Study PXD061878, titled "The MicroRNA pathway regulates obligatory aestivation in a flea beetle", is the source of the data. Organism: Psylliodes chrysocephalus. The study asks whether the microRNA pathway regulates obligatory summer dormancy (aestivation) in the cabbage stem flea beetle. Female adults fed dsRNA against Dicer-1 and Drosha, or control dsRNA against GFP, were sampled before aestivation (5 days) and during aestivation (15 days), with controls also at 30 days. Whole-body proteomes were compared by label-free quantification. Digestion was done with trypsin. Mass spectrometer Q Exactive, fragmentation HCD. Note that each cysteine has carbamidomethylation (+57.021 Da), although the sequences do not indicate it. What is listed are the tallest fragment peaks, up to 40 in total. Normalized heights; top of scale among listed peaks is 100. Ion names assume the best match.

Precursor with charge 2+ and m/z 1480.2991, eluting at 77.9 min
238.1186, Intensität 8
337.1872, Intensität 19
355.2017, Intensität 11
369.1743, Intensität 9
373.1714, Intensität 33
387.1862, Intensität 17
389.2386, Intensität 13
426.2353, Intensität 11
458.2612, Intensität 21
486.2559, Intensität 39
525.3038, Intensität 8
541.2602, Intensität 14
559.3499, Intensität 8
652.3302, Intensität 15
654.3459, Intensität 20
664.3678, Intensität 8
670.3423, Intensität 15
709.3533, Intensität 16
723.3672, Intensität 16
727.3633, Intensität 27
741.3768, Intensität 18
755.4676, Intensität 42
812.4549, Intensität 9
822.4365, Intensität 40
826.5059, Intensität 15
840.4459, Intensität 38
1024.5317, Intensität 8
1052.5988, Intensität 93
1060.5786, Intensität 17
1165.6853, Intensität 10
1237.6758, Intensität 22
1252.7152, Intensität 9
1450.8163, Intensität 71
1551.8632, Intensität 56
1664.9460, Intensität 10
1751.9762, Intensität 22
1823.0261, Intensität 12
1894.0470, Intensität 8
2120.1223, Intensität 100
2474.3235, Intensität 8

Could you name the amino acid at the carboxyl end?
K = lysine.

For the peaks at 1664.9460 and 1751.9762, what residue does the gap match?
A difference of 87.0302 is observed; it matches serine (S), residue mass 87.0320.

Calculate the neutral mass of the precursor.
Using (m/z − 1.00728) × 2, the mass is 2958.584 Da.

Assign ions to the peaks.
389.2386 [y3 +LEK], 559.3499 [y5 +AV], 755.4676 [y7 +PV], 826.5059 [y8 +A], 1052.5988 [y10 +PE], 1165.6853 [y11 +L], 1252.7152 [y12 +S], 1450.8163 [y14 +PT], 1551.8632 [y15 +T], 1664.9460 [y16 +I], 1751.9762 [y17 +S], 1823.0261 [y18 +A], 1894.0470 [y19 +A], 1060.5786 [y21++ +PE], 2474.3235 [y25], 1237.6758 [y25++], 373.1714 [b4], 486.2559 [b5 +I], 654.3459 [b7 +PA], 741.3768 [b8 +S], 840.4459 [b9 +V], 723.3672 [b8-H2O], 822.4365 [b9-H2O], 458.2612 [a5], 812.4549 [a9], 369.1743 [int PEAA], 387.1862 [int TPTS]

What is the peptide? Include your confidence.
AVSDIPASVPEAASITPTSLPEAPVAVLEK, 0.99